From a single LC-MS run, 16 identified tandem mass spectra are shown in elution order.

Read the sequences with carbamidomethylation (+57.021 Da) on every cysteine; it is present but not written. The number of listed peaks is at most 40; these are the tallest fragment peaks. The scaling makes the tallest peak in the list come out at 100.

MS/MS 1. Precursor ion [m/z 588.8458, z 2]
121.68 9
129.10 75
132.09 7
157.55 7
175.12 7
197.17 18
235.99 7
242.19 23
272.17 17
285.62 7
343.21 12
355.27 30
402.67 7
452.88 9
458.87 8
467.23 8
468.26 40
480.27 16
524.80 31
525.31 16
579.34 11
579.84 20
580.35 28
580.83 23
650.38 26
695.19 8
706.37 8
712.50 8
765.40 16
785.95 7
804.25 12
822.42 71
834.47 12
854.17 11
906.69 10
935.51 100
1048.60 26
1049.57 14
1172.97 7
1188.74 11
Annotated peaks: 175.12 = y1 +R, 272.17 = y2 +P, 343.21 = y3 +A, 480.27 = y4 +H, 579.34 = y5 +V, 650.38 = y6 +A, 765.40 = y7 +D, 822.42 = y8 +G, 935.51 = y9 +I, 468.26 = y9 2+, 1048.60 = y10 +L, 524.80 = y10 2+, 242.19 = b2 +KL, 355.27 = b3 +I, 834.47 = b8, 580.35 = b6-H2O, 579.84 = prec-H2O 2+
Putative IDs:
- KLIGDAVHAPR (prob. 99%)
Modified residues: none
Protein: Pre-mRNA-splicing factor cwf3 (cwf3, Q9P7R9)

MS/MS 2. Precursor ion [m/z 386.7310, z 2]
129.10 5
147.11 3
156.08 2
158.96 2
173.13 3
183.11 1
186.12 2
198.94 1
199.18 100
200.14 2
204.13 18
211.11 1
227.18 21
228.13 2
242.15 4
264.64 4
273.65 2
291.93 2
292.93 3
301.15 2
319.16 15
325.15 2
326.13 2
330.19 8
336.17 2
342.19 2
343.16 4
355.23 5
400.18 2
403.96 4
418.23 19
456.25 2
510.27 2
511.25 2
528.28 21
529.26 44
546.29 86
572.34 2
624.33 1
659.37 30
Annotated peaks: 147.11 = y1 +K, 204.13 = y2 +G, 319.16 = y3 +D, 418.23 = y4 +V, 546.29 = y5 +Q, 273.65 = y5 2+, 659.37 = y6 +I, 330.19 = y6 2+, 227.18 = b2 +LI, 355.23 = b3 +Q, 129.10 = y1-H2O, 186.12 = y2-H2O, 301.15 = y3-H2O, 528.28 = y5-H2O, 529.26 = y5-NH3, 264.64 = y5-H2O 2+, 199.18 = a2, 200.14 = int QV-CO, 228.13 = int QV, 242.15 = int IQ, 343.16 = int QVD, 400.18 = int QVDG, 456.25 = int IQVD
Putative IDs:
- LIQVDGK (prob. 99%)
Modified residues: none
Protein: Small ribosomal subunit protein eS4B (rps402, Q9USW5)

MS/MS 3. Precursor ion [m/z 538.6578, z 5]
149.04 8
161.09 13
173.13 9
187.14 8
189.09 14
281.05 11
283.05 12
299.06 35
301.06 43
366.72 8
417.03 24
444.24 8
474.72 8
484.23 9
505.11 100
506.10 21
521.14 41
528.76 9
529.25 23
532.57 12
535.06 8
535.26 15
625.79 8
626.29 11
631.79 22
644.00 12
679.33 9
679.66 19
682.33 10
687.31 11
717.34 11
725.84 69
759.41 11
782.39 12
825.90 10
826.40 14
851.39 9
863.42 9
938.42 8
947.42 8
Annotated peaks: 625.79 = y10 2+, 682.33 = y11 2+ +L, 725.84 = y12 2+ +S, 484.23 = y12 3+, 782.39 = y13 2+ +I, 825.90 = y14 2+ +S, 189.09 = b2 +ST, 161.09 = a2, 535.06 = prec-H2O 5+, 535.26 = prec-H2O 5+ 13C, 626.29 = y10 2+ 13C, 826.40 = y14 2+ 13C
Putative IDs:
- STLIHGDEGESISLCHGQQEIHNK (prob. 90%)
Modified residues: only the fixed ones
Protein: Putative G3BP-like protein (nxt3, O94260)

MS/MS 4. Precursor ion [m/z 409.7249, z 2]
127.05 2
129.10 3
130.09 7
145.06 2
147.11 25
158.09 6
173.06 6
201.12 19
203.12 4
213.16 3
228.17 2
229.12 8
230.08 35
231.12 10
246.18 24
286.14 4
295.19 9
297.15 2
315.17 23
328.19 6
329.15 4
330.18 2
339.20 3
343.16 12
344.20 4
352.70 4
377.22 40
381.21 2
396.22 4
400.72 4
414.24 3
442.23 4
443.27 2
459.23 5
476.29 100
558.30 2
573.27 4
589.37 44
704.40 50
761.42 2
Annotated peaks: 147.11 = y1 +K, 246.18 = y2 +V, 377.22 = y3 +M, 476.29 = y4 +V, 589.37 = y5 +I, 295.19 = y5 2+, 704.40 = y6 +D, 352.70 = y6 2+, 761.42 = y7 +G, 381.21 = y7 2+, 230.08 = b3 +GGD, 343.16 = b4 +I, 442.23 = b5 +V, 573.27 = b6 +M, 129.10 = y1-H2O, 130.09 = y1-NH3, 228.17 = y2-H2O, 315.17 = a4, 414.24 = a5, 400.72 = prec-H2O 2+, 145.06 = int GD-CO, 173.06 = int GD, 201.12 = int DI-CO, 203.12 = int VM-CO, 213.16 = int IV, 229.12 = int DI, 231.12 = int VM, 286.14 = int GDI, 328.19 = int DIV, 330.18 = int VMV, 344.20 = int IVM, 443.27 = int IVMV, 459.23 = int DIVM
Putative IDs:
- GGDIVMVK (prob. 99%)
Modified residues: none
Protein: Elongator complex protein 1 (elp1, O59704)

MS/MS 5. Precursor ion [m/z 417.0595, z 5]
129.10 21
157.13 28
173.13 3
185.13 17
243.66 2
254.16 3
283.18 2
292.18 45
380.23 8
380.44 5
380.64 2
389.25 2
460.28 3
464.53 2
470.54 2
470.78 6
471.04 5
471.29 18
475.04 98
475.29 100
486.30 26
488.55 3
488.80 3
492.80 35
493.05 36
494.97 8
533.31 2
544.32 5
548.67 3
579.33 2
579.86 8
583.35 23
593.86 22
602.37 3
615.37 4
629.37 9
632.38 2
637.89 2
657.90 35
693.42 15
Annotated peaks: 389.25 = y3 +TIR, 486.30 = y4 +P, 243.66 = y4 2+, 583.35 = y5 +P, 292.18 = y5 2+, 548.67 = y15 3+, 380.23 = y17 5+ +PR, 185.13 = b2 +IA, 283.18 = y5-H2O 2+, 157.13 = a2, 579.33 = int PRPVE, 380.44 = y17 5+ 13C, 380.64 = y17 5+ 13C2
Putative IDs:
- IAPRPVEAIRPAVKPPTIR (prob. 90%)
Modified residues: none
Protein: Large ribosomal subunit protein eL13 (rpl13, O74175)

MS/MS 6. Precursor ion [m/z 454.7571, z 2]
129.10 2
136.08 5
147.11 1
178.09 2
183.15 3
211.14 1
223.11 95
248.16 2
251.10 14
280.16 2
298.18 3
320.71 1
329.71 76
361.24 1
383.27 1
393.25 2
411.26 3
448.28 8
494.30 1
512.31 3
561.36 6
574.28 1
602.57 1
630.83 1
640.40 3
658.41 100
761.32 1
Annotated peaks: 147.11 = y1 +K, 248.16 = y2 +T, 361.24 = y3 +I, 448.28 = y4 +S, 561.36 = y5 +L, 658.41 = y6 +P, 329.71 = y6 2+, 251.10 = b2 +SY, 129.10 = y1-H2O, 640.40 = y6-H2O, 320.71 = y6-H2O 2+, 223.11 = a2, 183.15 = int PL-CO, 211.14 = int PL, 298.18 = int PLS, 411.26 = int PLSI, 512.31 = int PLSIT, 136.08 = immonium Y
Putative IDs:
- SYPLSITK (prob. 99%)
Modified residues: none
Protein: Pre-mRNA-splicing factor cwf10 (cwf10, O94316)

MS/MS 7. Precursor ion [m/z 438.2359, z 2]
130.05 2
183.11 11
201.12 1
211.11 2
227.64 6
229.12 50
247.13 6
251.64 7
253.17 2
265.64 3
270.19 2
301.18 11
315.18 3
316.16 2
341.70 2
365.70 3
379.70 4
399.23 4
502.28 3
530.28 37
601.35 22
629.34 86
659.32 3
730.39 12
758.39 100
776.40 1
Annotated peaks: 247.13 = y2 +EV, 270.19 = b2 +LR, 399.23 = b3 +E, 530.28 = b4 +M, 265.64 = b4 2+, 629.34 = b5 +V, 315.18 = b5 2+, 758.39 = b6 +E, 379.70 = b6 2+, 229.12 = y2-H2O, 253.17 = b2-NH3, 502.28 = a4, 601.35 = a5, 730.39 = a6
Putative IDs:
- LREMVEV (prob. 99%)
Modified residues: none

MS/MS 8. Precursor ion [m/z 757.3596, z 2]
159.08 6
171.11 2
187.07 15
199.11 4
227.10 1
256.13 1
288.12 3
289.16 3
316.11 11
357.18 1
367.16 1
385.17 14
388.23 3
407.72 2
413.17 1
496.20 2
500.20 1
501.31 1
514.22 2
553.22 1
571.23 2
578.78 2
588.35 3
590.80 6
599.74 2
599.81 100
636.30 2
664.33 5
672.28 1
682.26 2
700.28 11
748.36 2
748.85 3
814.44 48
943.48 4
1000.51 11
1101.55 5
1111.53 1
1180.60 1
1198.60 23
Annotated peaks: 289.16 = y2 +NR, 388.23 = y3 +V, 501.31 = y4 +L, 588.35 = y5 +S, 814.44 = y7 +PE, 407.72 = y7 2+, 943.48 = y8 +E, 1000.51 = y9 +G, 1101.55 = y10 +T, 1198.60 = y11 +P, 599.81 = y11 2+, 664.33 = y12 2+ +E, 187.07 = b2 +DA, 316.11 = b3 +E, 413.17 = b4 +P, 514.22 = b5 +T, 571.23 = b6 +G, 700.28 = b7 +E, 1180.60 = y11-H2O, 590.80 = y11-H2O 2+, 496.20 = b5-H2O, 553.22 = b6-H2O, 682.26 = b7-H2O, 159.08 = a2, 288.12 = a3, 385.17 = a4, 672.28 = a7, 748.36 = prec-H2O 2+, 748.85 = prec-NH3 2+, 171.11 = int PT-CO, 199.11 = int PT, 227.10 = int EP, 256.13 = int PTG
Putative IDs:
- DAEPTGEPESLVNR (prob. 99%)
Modified residues: none
Protein: Pre-mRNA-splicing factor brr2 (brr2, Q9UT24)

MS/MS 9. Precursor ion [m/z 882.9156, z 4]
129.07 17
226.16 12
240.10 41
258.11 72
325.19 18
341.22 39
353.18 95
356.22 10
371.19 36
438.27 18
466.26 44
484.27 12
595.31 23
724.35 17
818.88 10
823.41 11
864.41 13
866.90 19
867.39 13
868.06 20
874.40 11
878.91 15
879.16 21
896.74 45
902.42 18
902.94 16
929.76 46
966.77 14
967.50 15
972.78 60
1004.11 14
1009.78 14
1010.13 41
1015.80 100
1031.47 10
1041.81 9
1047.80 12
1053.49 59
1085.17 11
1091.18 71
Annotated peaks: 341.22 = y3 +PPK, 866.90 = y16 2+, 902.42 = y17 2+ +A, 896.74 = y26 3+, 929.76 = y27 3+ +V, 972.78 = y28 3+ +E, 1015.80 = y29 3+ +E, 1053.49 = y30 3+ +L, 1091.18 = y31 3+ +L, 258.11 = b2 +EQ, 371.19 = b3 +L, 484.27 = b4 +L, 226.16 = y2-H2O, 240.10 = b2-H2O, 353.18 = b3-H2O, 466.26 = b4-H2O, 595.31 = b5-H2O, 724.35 = b6-H2O, 818.88 = b15-H2O 2+, 356.22 = int LLE
Putative IDs:
- EQLLEEVSSQHSTDAAASDSNTNFGTENPKPPK (prob. 90%)
Modified residues: none
Protein: Pre-mRNA-splicing factor cwf21 (cwf21, O14161)

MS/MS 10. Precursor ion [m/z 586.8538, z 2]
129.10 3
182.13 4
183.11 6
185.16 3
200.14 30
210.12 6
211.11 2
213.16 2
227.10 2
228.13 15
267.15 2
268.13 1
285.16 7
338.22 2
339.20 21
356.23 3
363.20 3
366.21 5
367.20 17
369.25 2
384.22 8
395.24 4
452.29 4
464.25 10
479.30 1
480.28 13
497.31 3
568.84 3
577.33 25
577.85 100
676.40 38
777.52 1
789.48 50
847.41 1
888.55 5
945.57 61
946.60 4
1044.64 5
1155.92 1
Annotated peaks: 363.20 = y3 +TSR, 464.25 = y4 +T, 577.33 = y5 +L, 676.40 = y6 +V, 789.48 = y7 +I, 395.24 = y7 2+, 888.55 = y8 +V, 945.57 = y9 +G, 1044.64 = y10 +V, 228.13 = b2 +QV, 285.16 = b3 +G, 384.22 = b4 +V, 497.31 = b5 +I, 210.12 = b2-H2O, 211.11 = b2-NH3, 267.15 = b3-H2O, 268.13 = b3-NH3, 366.21 = b4-H2O, 367.20 = b4-NH3, 479.30 = b5-H2O, 480.28 = b5-NH3, 200.14 = a2, 356.23 = a4, 577.85 = prec-H2O 2+, 185.16 = int VI-CO, 213.16 = int VI, 369.25 = int VGVI
Putative IDs:
- QVGVIVLTTSR (prob. 99%)
Modified residues: none
Protein: Small ribosomal subunit protein uS8A (rps2201, P0CT58)

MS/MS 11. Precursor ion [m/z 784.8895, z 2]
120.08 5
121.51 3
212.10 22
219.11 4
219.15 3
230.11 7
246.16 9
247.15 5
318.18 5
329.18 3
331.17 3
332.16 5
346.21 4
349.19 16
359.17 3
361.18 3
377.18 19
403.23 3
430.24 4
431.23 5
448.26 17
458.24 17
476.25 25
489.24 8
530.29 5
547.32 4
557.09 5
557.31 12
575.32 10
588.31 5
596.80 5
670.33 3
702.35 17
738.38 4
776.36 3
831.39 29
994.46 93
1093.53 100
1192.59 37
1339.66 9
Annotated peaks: 246.16 = y2 +AR, 361.18 = y3 +D, 489.24 = y4 +Q, 588.31 = y5 +V, 702.35 = y6 +N, 831.39 = y7 +E, 994.46 = y8 +Y, 1093.53 = y9 +V, 1192.59 = y10 +V, 596.80 = y10 2+, 1339.66 = y11 +F, 670.33 = y11 2+, 230.11 = b3 +GTA, 377.18 = b4 +F, 476.25 = b5 +V, 575.32 = b6 +V, 738.38 = b7 +Y, 212.10 = b3-H2O, 359.17 = b4-H2O, 458.24 = b5-H2O, 557.31 = b6-H2O, 349.19 = a4, 448.26 = a5, 547.32 = a6, 219.15 = int FV-CO, 247.15 = int FV, 318.18 = int AFV
Putative IDs:
- GTAFVVYENVQDAR (prob. 99%)
Modified residues: none
Protein: Splicing factor 3B subunit 6-like protein (SPBC29A3.07c, O59670)

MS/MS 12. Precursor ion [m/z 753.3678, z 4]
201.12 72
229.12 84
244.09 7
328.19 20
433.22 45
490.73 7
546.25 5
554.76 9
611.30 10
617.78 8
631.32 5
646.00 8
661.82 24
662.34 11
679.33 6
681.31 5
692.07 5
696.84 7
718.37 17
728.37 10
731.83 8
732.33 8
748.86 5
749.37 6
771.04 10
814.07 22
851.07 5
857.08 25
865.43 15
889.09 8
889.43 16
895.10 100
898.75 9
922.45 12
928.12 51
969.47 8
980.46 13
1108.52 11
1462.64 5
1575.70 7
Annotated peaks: 631.32 = y5, 865.43 = y7 +PH, 433.22 = y7 2+, 980.46 = y8 +D, 490.73 = y8 2+, 1108.52 = y9 +Q, 554.76 = y9 2+, 611.30 = y10 2+ +I, 661.82 = y11 2+ +T, 718.37 = y12 2+ +I, 679.33 = y17 3+, 728.37 = y18 3+ +F, 771.04 = y19 3+ +Q, 814.07 = y20 3+ +E, 857.08 = y21 3+ +E, 895.10 = y22 3+ +N, 928.12 = y23 3+ +V, 229.12 = b2 +DL, 328.19 = b3 +V, 1462.64 = b12, 731.83 = b12 2+, 1575.70 = b13 +I, 546.25 = y9-NH3 2+, 201.12 = a2, 748.86 = prec-H2O 4+, 244.09 = int NE, 732.33 = b12 2+ 13C
Putative IDs:
- DLVNEEQFTRDDIITIQDPHNVENR (prob. 99%)
Modified residues: none
Protein: Peptidyl-prolyl cis-trans isomerase cyp8 (cyp8, Q09928)

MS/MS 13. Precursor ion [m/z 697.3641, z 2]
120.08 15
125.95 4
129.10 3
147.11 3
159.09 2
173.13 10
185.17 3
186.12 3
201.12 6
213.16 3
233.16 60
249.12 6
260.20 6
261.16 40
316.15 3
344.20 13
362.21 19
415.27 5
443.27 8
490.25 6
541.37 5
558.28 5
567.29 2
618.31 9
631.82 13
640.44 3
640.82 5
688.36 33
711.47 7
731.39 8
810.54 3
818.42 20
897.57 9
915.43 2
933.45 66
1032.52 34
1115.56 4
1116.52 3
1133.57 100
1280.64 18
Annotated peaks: 147.11 = y1 +K, 260.20 = y2 +L, 490.25 = y4 +DD, 618.31 = y5 +Q, 731.39 = y6 +L, 818.42 = y7 +S, 933.45 = y8 +D, 1032.52 = y9 +V, 1133.57 = y10 +T, 567.29 = y10 2+, 1280.64 = y11 +F, 640.82 = y11 2+, 261.16 = b2 +IF, 362.21 = b3 +T, 129.10 = y1-H2O, 915.43 = y8-H2O, 1115.56 = y10-H2O, 631.82 = y11-H2O 2+, 344.20 = b3-H2O, 443.27 = b4-H2O, 1116.52 = b10-H2O, 233.16 = a2, 688.36 = prec-H2O 2+, 173.13 = int TV-CO, 201.12 = int TV, 249.12 = int FT, 316.15 = int TVD, 120.08 = immonium F
Putative IDs:
- IFTVDSLQDDLK (prob. 99%)
Modified residues: none
Protein: Pre-mRNA-splicing factor prp12 (prp12, Q9UTT2)

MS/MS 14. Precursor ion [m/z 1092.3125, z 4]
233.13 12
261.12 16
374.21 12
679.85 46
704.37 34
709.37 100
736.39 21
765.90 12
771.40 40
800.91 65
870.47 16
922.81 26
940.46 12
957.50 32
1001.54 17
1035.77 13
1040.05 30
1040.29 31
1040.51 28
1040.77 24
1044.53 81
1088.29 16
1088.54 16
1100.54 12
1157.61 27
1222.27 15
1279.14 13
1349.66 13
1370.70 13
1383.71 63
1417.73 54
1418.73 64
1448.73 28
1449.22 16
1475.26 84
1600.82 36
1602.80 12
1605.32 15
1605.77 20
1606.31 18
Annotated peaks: 771.40 = y7, 870.47 = y8 +V, 957.50 = y9 +S, 1044.53 = y10 +S, 1157.61 = y11 +L, 1417.73 = y13 +PY, 709.37 = y13 2+, 765.90 = y14 2+ +L, 1100.54 = y20 2+, 1383.71 = y25 2+, 922.81 = y25 3+, 704.37 = b6, 1001.54 = b9 +PSI, 679.85 = b12 2+ +LED, 736.39 = b13 2+ +L, 1600.82 = b14 +E, 800.91 = b14 2+, 1418.73 = b25 2+, 1475.26 = b26 2+ +L, 1605.32 = b28 2+ +PY, 940.46 = y9-NH3, 233.13 = int PY-CO, 261.12 = int PY, 374.21 = int LPY
Putative IDs:
- LPHDLQPSILEDLEPLGWIHTQSSELPYLSSVDVTTHAK (prob. 90%)
Modified residues: none
Protein: Pre-mRNA-splicing factor spp42 (spp42, O14187)

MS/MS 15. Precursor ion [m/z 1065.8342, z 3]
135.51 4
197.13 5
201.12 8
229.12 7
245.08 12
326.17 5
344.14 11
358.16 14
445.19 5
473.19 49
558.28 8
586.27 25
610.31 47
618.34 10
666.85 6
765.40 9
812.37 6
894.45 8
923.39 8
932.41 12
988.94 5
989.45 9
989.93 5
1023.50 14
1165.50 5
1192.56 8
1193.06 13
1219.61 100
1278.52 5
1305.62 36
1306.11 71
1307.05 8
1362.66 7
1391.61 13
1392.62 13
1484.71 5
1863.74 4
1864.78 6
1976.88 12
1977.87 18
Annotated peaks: 618.34 = y6, 765.40 = y7 +F, 894.45 = y8 +E, 1023.50 = y9 +E, 1219.61 = y11 +PV, 610.31 = y11 2+, 666.85 = y12 2+ +I, 1192.56 = y21 2+, 1305.62 = y23 2+ +PE, 229.12 = b2 +DI, 344.14 = b3 +D, 473.19 = b4 +E, 586.27 = b5 +L, 812.37 = b7 +PE, 932.41 = b16 2+, 1976.88 = b17 +I, 988.94 = b17 2+, 923.39 = b16-H2O 2+, 201.12 = a2, 445.19 = a4, 558.28 = a5, 197.13 = int PV, 245.08 = int DE, 326.17 = int PVE, 358.16 = int IDE, 989.45 = b17 2+ 13C, 1193.06 = y21 2+ 13C, 1306.11 = y23 2+ 13C, 1977.87 = b17 13C
Putative IDs:
- DIDELPEPSNMKDYSEIPVEEFGAAMLR (prob. 90%)
Modified residues: none
Protein: Pre-mRNA-splicing factor cwf28 (cwf28, O43031)

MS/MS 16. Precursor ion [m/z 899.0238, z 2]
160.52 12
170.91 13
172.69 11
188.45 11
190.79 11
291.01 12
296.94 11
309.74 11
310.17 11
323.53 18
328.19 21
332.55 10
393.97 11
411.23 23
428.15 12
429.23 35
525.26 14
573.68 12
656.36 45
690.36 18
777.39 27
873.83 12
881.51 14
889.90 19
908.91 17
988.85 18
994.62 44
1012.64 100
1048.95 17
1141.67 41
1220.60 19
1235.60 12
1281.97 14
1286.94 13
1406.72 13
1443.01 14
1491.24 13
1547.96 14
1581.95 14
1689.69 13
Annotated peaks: 1012.64 = y10, 1141.67 = y11 +E, 328.19 = b3 +[+42.0106]-ATL, 429.23 = b4 +T, 656.36 = b6 +NL, 994.62 = y10-H2O, 411.23 = b4-H2O
Putative IDs:
- [+42.0106]-ATLTNLEPLATGTVILK (prob. 90%)
Modified residues: acetylation on the N-terminus
Protein: Peptidylprolyl isomerase cyp7 (cyp7, O42941)

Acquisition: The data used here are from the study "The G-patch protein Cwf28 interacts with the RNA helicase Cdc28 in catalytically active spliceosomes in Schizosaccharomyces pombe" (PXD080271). Origin (species): Schizosaccharomyces pombe. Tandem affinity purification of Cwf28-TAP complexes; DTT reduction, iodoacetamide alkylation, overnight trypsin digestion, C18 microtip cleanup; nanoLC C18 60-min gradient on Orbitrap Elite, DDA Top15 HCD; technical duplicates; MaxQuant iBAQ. Protein cleavage by trypsin. Precursors were fragmented using HCD; instrument: LTQ Orbitrap Elite.